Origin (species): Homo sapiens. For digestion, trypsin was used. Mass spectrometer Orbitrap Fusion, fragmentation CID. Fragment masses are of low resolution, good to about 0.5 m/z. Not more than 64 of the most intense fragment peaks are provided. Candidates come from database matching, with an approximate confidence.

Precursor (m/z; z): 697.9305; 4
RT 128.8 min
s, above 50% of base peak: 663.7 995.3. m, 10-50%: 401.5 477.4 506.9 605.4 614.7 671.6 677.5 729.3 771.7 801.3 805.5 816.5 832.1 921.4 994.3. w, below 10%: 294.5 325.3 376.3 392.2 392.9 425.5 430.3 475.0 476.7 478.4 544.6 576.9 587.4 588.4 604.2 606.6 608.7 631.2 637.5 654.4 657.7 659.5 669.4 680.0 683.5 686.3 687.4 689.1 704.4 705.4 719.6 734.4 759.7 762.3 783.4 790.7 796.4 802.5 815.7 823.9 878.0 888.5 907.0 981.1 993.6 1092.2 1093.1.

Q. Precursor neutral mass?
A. Computed: 2787.693 Da. Method: (m/z − 1.00728) × 4.

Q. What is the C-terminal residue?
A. K (lysine).

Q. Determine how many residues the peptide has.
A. Residue count: 16.

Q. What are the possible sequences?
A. [TMT6plex]-TLK[TMT6plex]K[TMT6plex]DEDIPLFPVQTK[TMT6plex]
Est. probability: 99%

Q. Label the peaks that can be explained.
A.
376.3	y1
401.5	b3++ or y5++
475.0	y6++
477.4	y2
478.4	y2 iso1
587.4	y3-H2O
588.4	y3-NH3
605.4	y3
606.6	y3 iso1
614.7	b10+++
637.5	b5++
663.7	y13+++ or b11+++
704.4	y4
705.4	y4 iso1
729.3	b13+++
759.7	b7++
771.7	b14+++
805.5	b15+++
921.4	b10++
994.3	y13++ or b11++

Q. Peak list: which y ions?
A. y1, y2, y3, y4 and y6.

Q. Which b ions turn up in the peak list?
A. b5, b7, b10, b13, b14 and b15.

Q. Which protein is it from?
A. ATP-dependent RNA helicase DDX24 (DDX24, Q9GZR7), residues 705 to 720.